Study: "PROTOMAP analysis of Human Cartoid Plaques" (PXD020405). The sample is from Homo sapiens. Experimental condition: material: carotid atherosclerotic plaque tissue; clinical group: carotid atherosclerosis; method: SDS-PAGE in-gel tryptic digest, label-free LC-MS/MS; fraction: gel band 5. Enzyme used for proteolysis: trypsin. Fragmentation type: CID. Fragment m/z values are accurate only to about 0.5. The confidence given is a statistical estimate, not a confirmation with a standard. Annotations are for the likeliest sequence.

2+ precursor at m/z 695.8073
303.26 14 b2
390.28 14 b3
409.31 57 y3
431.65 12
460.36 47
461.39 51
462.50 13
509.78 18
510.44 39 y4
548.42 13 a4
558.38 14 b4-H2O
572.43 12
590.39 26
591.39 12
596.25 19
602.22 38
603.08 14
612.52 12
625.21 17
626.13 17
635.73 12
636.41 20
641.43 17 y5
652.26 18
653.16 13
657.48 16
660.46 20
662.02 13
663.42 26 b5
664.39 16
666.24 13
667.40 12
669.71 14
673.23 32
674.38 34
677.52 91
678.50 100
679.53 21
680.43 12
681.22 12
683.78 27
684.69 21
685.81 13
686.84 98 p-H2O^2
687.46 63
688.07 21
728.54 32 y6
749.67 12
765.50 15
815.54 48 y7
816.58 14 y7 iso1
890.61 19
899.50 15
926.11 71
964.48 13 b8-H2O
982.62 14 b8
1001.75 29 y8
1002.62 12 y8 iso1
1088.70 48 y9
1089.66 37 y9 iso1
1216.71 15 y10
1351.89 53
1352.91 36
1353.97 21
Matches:
* C[Propionamide]QSWSSMTPHR (75%)
* another sequence or form (25%)
Neutral mass: 1389.600 Da